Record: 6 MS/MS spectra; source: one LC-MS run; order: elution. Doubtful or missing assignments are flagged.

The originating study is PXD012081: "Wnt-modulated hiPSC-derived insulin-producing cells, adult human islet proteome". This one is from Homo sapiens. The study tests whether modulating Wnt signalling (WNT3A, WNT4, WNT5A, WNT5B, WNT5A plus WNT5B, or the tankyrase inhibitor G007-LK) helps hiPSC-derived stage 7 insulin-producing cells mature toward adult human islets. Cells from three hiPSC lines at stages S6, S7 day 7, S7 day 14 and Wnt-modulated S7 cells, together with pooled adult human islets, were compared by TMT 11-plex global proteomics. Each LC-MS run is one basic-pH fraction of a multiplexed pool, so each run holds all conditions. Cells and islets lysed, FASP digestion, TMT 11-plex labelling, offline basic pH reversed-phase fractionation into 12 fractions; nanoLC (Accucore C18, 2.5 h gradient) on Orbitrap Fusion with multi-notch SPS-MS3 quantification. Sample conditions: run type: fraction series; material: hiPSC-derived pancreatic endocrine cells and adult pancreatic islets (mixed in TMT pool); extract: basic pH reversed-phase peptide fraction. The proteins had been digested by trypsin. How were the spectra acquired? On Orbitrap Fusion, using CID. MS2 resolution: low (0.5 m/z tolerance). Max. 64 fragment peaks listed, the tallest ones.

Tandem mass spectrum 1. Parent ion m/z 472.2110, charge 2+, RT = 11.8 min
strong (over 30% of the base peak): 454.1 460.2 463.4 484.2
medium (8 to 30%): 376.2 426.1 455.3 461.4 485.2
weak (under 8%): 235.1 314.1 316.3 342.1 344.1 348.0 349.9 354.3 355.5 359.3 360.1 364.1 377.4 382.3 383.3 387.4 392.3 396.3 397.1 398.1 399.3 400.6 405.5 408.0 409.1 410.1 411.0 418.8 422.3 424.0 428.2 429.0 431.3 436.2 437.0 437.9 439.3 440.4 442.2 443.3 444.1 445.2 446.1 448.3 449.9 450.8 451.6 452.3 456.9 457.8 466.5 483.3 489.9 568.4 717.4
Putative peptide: unassigned

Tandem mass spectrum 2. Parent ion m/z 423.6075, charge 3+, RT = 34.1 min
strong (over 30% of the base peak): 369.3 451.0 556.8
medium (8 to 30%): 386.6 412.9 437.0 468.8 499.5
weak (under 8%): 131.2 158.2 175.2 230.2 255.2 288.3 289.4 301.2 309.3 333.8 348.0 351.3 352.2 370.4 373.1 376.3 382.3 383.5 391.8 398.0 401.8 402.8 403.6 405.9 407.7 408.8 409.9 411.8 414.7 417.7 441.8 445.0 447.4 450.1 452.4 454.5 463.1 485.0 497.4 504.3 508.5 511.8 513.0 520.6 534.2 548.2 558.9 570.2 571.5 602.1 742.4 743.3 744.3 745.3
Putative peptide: [+229.1629]-ALK[+229.1629]EPPR
Confidence: 80%
Next best: -
Assignments:
  175.2 y1
  351.3 y3-H2O
  369.3 y3
  370.4 y3 isotope
  386.6 b3(2+)
  451.0 b4(2+)
  485.0 y6(2+)
  499.5 b5(2+)

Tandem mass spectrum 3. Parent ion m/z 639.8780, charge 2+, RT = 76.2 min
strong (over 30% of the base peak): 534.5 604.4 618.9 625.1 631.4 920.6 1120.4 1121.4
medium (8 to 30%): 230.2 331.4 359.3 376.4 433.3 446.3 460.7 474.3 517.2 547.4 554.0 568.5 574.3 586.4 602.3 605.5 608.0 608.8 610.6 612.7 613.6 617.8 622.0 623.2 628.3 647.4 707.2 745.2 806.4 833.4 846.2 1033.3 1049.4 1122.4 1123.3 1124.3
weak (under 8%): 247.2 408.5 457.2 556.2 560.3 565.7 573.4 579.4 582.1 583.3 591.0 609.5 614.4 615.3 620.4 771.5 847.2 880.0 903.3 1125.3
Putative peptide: no confident match

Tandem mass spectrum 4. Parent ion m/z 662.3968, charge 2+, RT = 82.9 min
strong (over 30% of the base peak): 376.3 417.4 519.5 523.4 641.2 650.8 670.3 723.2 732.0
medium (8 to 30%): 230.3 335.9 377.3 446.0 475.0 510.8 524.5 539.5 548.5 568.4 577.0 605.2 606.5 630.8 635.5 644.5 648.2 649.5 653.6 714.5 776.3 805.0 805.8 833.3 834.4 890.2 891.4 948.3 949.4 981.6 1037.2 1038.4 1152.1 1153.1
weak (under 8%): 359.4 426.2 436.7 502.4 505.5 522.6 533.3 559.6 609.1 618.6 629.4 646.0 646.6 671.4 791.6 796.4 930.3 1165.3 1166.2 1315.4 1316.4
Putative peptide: no peptide assigned

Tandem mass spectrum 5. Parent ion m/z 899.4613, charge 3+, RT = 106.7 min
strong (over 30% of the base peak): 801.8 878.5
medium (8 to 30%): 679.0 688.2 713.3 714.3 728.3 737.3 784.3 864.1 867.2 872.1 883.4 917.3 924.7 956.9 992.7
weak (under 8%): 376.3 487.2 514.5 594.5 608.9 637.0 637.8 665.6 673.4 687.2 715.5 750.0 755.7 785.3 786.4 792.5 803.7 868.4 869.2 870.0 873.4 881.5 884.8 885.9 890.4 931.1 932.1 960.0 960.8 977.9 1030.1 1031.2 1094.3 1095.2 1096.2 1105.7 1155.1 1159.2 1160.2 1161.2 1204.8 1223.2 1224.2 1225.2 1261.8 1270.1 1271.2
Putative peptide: not identified

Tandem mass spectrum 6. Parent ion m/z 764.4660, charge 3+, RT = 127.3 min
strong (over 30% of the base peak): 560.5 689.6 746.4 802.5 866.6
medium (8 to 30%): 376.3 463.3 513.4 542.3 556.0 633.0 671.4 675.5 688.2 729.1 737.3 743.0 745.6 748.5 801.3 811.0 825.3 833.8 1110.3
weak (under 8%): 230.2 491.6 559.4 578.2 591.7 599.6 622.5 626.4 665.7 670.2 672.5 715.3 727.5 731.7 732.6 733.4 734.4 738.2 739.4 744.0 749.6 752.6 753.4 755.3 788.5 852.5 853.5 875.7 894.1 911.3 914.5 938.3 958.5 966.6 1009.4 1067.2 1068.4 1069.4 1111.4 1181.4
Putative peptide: [+229.1629]-SLREPVAQPGLLLQPSK[+229.1629]
Confidence: 99%
Next best: -
Precursor error: -0.7 ppm
Explained intensity: 60%
Protein match: Protein TANC1 (TANC1, Q9C0D5)
Protein's organism: Homo sapiens
Stretches of unproven order: S1-E4, P5-Q8, P9-G10
Assignments:
  376.3 y1
  463.3 y2
  542.3 y3-H2O
  556.0 b8(2+)
  560.5 y3
  633.0 b10(2+)
  671.4 y4-NH3
  672.5 y4-NH3 isotope
  688.2 y4
  689.6 b11(2+)
  715.3 b4
  737.3 b12-NH3(2+) or b12-H2O(2+)
  746.4 b12(2+)
  801.3 y5
  802.5 b13(2+)
  866.6 b14(2+)
  914.5 y6
  958.5 b16(2+)
  1110.3 b8
  1111.4 b8 isotope